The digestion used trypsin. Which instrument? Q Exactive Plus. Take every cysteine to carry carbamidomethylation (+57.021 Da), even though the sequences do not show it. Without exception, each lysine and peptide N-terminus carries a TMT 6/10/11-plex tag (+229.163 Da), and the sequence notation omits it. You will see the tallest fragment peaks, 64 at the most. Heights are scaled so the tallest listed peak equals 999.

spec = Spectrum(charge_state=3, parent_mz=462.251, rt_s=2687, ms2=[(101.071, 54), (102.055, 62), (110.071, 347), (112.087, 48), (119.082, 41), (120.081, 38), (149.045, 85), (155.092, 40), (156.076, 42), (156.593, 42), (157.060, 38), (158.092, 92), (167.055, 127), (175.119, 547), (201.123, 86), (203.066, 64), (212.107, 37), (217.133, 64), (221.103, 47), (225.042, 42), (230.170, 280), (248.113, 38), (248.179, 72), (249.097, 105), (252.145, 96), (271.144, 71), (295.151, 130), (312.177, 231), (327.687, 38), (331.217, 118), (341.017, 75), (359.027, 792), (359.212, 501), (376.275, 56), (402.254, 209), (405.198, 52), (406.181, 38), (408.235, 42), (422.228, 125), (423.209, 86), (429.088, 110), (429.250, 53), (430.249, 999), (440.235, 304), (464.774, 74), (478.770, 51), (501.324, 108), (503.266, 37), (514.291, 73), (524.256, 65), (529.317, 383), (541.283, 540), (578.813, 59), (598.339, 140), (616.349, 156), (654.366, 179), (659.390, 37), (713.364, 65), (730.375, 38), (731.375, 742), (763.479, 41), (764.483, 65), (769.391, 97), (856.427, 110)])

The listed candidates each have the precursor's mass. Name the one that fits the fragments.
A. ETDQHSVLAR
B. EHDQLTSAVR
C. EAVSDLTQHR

The answer is C. Count the b and y ions that match: 2 for A, 2 for B and 15 for C.

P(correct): 0.99
Fragment annotation: 101.071 -> immonium Q, 102.055 -> immonium E, 110.071 -> immonium H, 112.087 -> immonium R-NH3, 156.593 -> y2++, 158.092 -> y1-NH3+, 175.119 -> y1+, 203.066 -> internal-SD, 212.107 -> y3-NH3++, 230.170 -> whole tag, 271.144 -> y4++, 295.151 -> y2-NH3+, 312.177 -> y2+, 327.687 -> y5++, 331.217 -> a1+, 359.212 -> b1+, 402.254 -> a2+, 422.228 -> y3-H2O+, 423.209 -> y3-NH3+, 430.249 -> b2+, 440.235 -> y3+, 501.324 -> a3+, 524.256 -> y4-NH3+, 529.317 -> b3+, 541.283 -> y4+, 598.339 -> b4-H2O+, 616.349 -> b4+, 654.366 -> y5+, 713.364 -> b5-H2O+, 731.375 -> b5+, 769.391 -> y6+, 856.427 -> y7+